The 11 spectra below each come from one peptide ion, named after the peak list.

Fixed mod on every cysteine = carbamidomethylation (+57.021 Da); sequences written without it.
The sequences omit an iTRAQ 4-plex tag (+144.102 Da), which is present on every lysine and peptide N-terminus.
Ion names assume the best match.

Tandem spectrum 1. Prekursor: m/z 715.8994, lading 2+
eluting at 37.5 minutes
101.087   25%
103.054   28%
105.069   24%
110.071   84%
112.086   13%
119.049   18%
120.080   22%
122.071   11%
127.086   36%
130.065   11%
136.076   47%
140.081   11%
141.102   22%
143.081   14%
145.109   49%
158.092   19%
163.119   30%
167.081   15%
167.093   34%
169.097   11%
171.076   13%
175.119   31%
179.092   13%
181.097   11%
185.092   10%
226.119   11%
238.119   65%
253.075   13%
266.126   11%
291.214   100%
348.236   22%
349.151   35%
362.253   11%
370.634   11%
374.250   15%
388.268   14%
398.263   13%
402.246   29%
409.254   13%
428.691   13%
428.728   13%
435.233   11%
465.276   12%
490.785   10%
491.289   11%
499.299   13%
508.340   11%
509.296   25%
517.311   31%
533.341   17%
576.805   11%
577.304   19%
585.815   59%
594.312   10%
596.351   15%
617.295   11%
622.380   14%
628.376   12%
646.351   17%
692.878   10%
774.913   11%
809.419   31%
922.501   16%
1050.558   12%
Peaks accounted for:
* 175.119 = y1
* 517.311 = y4
* 646.351 = y5
* 809.419 = y6
* 922.501 = y7
* 1050.558 = y8
* 594.312 = y9^2
* 509.296 = b3
* 622.380 = b4
* 158.092 = y1-NH3
* 499.299 = y4-H2O
* 491.289 = b3-H2O
* 110.071 = imm. H
* 112.086 = imm. R-NH3
* 136.076 = imm. Y
* 145.109 = intact tag
Peptide call: VHQLYETIQR
Posterior probability: 99%
Close rivals: none

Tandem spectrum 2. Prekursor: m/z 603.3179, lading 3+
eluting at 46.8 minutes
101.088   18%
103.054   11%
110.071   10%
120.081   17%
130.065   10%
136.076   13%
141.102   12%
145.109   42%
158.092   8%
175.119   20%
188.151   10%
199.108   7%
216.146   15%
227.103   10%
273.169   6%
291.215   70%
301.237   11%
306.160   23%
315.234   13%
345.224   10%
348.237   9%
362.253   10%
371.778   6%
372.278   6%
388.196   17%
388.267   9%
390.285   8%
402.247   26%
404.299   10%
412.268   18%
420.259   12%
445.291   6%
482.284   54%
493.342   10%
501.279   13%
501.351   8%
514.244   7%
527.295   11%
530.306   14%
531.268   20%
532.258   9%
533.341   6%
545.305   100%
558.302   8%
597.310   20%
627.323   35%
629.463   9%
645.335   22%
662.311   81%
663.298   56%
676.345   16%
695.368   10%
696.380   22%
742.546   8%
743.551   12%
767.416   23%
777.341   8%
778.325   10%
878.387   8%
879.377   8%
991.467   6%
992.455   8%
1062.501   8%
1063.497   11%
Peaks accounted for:
* 175.119 = y1
* 345.224 = y3
* 482.284 = y4
* 597.310 = y5
* 696.380 = y6
* 767.416 = y7
* 273.169 = b1
* 388.196 = b2
* 501.279 = b3
* 558.302 = b4
* 645.335 = b5
* 158.092 = y1-NH3
* 627.323 = b5-H2O
* 530.306 = a4
* 110.071 = imm. H
* 145.109 = intact tag
Peptide call: QDLGSPEGIAVDHLGR
Posterior probability: 99%
Close rivals: none

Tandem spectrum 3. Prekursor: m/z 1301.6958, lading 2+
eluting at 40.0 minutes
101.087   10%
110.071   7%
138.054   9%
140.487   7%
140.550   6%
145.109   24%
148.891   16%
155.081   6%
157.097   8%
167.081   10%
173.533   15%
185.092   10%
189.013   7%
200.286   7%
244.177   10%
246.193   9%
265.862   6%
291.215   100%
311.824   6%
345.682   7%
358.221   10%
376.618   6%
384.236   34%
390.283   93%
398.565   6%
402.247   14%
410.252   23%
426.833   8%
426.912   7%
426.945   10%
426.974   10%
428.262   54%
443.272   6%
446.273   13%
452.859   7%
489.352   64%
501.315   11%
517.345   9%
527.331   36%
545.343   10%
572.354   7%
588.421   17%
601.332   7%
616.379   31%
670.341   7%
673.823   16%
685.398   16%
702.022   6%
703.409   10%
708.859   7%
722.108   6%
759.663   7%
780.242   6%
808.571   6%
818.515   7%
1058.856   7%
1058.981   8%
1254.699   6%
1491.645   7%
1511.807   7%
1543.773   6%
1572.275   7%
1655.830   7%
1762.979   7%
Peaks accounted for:
* 291.215 = y1
* 390.283 = y2
* 489.352 = y3
* 588.421 = y4
* 818.515 = y6
* 244.177 = b1
* 446.273 = b3
* 545.343 = b4
* 616.379 = b5
* 703.409 = b6
* 428.262 = b3-H2O
* 527.331 = b4-H2O
* 685.398 = b6-H2O
* 517.345 = a4
* 157.097 = int. GV
* 167.081 = int. PS-H2O
* 185.092 = int. PS
* 110.071 = imm. H
* 145.109 = intact tag
Peptide call: VTTVASHTSDSDVPSGVTEVVVK
Posterior probability: 90%
Close rivals: none

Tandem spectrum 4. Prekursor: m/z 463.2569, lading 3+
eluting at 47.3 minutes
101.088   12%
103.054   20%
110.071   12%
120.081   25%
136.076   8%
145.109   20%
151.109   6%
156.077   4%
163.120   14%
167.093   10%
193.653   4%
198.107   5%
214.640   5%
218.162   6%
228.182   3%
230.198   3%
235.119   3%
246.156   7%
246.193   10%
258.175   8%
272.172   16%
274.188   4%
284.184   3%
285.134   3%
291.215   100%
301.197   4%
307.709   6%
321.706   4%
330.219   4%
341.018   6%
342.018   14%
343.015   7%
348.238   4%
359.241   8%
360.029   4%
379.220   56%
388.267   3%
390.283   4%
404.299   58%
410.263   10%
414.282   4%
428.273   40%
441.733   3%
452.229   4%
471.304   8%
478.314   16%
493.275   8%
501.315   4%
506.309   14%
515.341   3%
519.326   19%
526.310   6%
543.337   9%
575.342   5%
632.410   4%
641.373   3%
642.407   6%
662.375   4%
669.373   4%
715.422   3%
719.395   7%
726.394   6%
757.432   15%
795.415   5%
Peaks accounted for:
* 291.215 = y1
* 428.273 = y2
* 214.640 = y2^2
* 575.342 = y3
* 662.375 = y4
* 719.395 = y5
* 441.733 = y6^2
* 246.156 = b1
* 359.241 = b2
* 506.309 = b3
* 669.373 = b4
* 726.394 = b5
* 274.188 = y1-NH3
* 410.263 = y2-H2O
* 795.415 = b6-H2O
* 218.162 = a1
* 478.314 = a3
* 641.373 = a4
* 285.134 = int. FH
* 110.071 = imm. H
* 120.081 = imm. F
* 136.076 = imm. Y
* 145.109 = intact tag
Peptide call: TLFYGSFHK
Posterior probability: 99%
Close rivals: none

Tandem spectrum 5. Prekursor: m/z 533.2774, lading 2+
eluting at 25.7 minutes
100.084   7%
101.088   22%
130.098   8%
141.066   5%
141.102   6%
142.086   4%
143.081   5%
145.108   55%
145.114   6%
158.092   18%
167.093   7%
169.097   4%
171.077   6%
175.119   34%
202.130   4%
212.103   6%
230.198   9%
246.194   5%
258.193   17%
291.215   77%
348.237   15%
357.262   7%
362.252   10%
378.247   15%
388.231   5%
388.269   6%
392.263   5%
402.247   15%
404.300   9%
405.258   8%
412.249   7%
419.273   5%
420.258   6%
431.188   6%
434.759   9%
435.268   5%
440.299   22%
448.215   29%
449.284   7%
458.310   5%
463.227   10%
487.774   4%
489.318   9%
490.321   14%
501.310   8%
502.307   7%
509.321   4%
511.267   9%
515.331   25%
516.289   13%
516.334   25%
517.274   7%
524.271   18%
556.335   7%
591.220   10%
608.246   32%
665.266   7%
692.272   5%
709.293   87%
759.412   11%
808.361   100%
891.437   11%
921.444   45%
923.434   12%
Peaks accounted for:
* 175.119 = y1
* 448.215 = y4
* 608.246 = y5
* 709.293 = y6
* 808.361 = y7
* 258.193 = b1
* 357.262 = b2
* 458.310 = b3
* 891.437 = b7
* 158.092 = y1-NH3
* 431.188 = y4-NH3
* 591.220 = y5-NH3
* 692.272 = y6-NH3
* 440.299 = b3-H2O
* 230.198 = a1
* 524.271 = p-H2O^2
* 145.108 = intact tag
Peptide call: IVTCGTDR
Posterior probability: 99%
Close rivals: none

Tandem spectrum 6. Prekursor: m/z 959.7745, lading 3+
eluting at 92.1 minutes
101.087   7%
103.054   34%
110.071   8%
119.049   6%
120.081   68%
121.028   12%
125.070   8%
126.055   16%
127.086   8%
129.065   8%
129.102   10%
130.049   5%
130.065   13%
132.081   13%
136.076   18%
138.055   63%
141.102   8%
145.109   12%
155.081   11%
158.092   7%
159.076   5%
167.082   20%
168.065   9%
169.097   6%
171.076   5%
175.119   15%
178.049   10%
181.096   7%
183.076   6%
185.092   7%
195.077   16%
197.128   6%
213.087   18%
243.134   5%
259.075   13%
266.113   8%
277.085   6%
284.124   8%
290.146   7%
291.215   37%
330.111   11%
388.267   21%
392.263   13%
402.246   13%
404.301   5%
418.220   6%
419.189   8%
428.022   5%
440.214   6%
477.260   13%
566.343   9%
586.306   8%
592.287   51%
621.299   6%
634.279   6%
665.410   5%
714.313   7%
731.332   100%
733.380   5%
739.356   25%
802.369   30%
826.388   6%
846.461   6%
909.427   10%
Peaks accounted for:
* 175.119 = y1
* 290.146 = y2
* 419.189 = y3
* 634.279 = y5
* 731.332 = y6
* 802.369 = y7
* 477.260 = b3
* 592.287 = b4
* 739.356 = b5
* 826.388 = b6
* 158.092 = y1-NH3
* 714.313 = y6-NH3
* 909.427 = b7-H2O
* 120.081 = imm. F
* 145.109 = intact tag
Peptide call: FGQDFSTFLEAGVEM(ox)AGQAPSQEDR
Posterior probability: 90%
Close rivals: none

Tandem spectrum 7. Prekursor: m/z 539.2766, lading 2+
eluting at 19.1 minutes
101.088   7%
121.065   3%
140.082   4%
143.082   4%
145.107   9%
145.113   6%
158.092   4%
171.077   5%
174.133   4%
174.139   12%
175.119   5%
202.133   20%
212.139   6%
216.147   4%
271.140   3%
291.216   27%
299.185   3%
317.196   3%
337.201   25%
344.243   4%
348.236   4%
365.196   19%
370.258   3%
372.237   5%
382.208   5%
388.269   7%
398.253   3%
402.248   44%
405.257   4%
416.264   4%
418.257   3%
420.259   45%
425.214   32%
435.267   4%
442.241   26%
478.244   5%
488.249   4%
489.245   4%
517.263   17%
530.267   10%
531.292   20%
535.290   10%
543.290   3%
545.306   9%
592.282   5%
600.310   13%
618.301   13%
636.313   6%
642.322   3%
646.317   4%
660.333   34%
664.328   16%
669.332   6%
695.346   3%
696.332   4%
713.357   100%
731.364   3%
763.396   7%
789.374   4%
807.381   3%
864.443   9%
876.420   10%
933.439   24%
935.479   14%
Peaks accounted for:
* 175.119 = y1
* 642.322 = y6
* 876.420 = y8
* 202.133 = b1
* 158.092 = y1-NH3
* 174.133 = a1
* 530.267 = p-H2O^2
* 145.107 = intact tag
Peptide call: GSFSPEGPR
Posterior probability: 90%
Close rivals: none

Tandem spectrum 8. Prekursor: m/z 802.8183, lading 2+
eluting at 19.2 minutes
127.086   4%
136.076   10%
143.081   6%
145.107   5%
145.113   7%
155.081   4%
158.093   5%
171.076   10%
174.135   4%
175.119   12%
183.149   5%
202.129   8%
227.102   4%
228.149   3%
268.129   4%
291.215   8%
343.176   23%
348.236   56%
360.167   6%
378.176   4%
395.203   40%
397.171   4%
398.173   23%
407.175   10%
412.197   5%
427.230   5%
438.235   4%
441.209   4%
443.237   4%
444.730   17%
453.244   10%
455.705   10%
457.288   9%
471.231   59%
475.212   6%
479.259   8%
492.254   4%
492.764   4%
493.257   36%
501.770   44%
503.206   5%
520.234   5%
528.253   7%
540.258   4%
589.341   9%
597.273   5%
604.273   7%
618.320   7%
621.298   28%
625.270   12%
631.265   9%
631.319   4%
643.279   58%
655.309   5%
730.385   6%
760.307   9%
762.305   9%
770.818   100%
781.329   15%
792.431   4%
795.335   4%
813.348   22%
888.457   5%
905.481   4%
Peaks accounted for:
* 175.119 = y1
* 395.203 = y3
* 621.298 = y5
* 781.329 = y6
* 407.175 = b2
* 158.093 = y1-NH3
* 378.176 = y3-NH3
* 604.273 = y5-NH3
* 503.206 = b3-CH4SO
* 631.265 = b4-CH4SO
* 760.307 = b5-CH4SO
* 770.818 = p-CH4SO^2
* 136.076 = imm. Y
Peptide call: M(ox)DCQECPEGYR
Posterior probability: 99%
Close rivals: none

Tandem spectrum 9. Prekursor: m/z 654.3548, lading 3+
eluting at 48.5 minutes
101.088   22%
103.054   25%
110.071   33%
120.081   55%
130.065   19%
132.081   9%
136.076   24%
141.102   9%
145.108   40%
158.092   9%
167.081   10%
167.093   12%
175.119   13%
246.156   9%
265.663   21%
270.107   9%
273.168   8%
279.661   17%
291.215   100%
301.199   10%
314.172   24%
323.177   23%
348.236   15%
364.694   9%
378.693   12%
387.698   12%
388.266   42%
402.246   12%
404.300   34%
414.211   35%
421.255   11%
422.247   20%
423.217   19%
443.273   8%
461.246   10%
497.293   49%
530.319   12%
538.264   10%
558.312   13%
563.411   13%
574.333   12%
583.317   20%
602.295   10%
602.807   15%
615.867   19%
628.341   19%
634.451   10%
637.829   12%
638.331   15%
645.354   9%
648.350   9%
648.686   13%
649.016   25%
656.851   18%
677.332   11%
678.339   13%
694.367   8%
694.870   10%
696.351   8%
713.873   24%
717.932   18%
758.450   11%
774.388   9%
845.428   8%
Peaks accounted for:
* 175.119 = y1
* 461.246 = y4
* 574.333 = y5
* 758.450 = y7
* 615.867 = y10^2
* 273.168 = b1
* 602.295 = b4
* 637.829 = b9^2
* 694.367 = b10^2
* 158.092 = y1-NH3
* 648.350 = p-H2O^3
* 648.686 = p-NH3^3
* 145.108 = intact tag
* 638.331 = b9^2 13C
* 649.016 = p-NH3^3 13C
* 694.870 = b10^2 13C
Peptide call: QEAEEAKEALLQASR
Posterior probability: 90%
Close rivals: none

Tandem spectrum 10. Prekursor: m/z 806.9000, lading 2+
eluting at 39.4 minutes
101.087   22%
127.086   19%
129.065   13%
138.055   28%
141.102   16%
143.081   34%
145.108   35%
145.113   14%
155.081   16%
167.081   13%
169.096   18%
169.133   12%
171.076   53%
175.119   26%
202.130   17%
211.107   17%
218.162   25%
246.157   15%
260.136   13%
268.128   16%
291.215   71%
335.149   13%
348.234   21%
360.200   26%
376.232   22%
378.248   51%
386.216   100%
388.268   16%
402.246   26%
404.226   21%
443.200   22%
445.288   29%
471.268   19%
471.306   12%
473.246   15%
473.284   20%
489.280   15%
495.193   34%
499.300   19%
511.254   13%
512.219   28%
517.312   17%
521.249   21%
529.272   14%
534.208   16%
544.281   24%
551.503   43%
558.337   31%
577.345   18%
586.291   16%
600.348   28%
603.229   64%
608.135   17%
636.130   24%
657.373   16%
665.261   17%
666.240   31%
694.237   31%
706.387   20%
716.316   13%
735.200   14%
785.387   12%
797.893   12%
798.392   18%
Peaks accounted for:
* 175.119 = y1
* 335.149 = y2
* 521.249 = y4
* 246.157 = b1
* 404.226 = b3
* 517.312 = b4
* 386.216 = b3-H2O
* 499.300 = b4-H2O
* 600.348 = b5-H2O
* 218.162 = a1
* 376.232 = a3
* 797.893 = p-H2O^2
* 798.392 = p-NH3^2
* 145.108 = intact tag
Peptide call: TGTLTTNQMSVCR
Posterior probability: 99%
Close rivals: none

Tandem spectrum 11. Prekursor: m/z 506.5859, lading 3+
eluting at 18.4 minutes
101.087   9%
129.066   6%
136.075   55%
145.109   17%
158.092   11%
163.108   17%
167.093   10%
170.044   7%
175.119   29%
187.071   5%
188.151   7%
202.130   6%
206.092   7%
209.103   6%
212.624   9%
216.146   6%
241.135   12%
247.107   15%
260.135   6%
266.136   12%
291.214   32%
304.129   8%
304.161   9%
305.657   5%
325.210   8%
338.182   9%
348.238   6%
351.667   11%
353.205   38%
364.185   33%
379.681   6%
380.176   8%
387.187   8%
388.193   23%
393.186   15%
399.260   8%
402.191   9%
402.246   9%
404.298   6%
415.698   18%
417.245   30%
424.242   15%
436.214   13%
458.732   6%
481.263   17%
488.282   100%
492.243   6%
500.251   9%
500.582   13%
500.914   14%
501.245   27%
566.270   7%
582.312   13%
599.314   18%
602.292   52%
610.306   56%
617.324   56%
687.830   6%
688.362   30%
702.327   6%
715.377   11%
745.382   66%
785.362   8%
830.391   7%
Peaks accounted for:
* 175.119 = y1
* 338.182 = y2
* 501.245 = y3
* 602.292 = y4
* 715.377 = y5
* 260.135 = b1
* 266.136 = b3^2
* 702.327 = b5
* 351.667 = b5^2
* 402.191 = b6^2
* 458.732 = b7^2
* 158.092 = y1-NH3
* 785.362 = b6-H2O
* 393.186 = b6-H2O^2
* 500.251 = b8-H2O^2
* 500.582 = p-H2O^3
* 500.914 = p-NH3^3
* 136.075 = imm. Y
* 145.109 = intact tag
Peptide call: DRDGNTLTYYR
Posterior probability: 99%
Close rivals: none

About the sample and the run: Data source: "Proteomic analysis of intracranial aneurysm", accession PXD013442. The sample was taken from Homo sapiens. The study examines the proteomic basis of intracranial aneurysm formation, rupture and subsequent cerebral vasospasm. Pooled brain vessel tissue and serum from three patient subgroups with intracranial aneurysm and a control group without cerebrovascular disorder were compared by iTRAQ labelling, with each run holding all four groups. The sample: material: brain vessel tissue; groups in itraq mix: control and three intracranial aneurysm subgroups (pooled). Digestion: trypsin. Fragmentation was carried out by HCD, with LTQ Orbitrap as the instrument.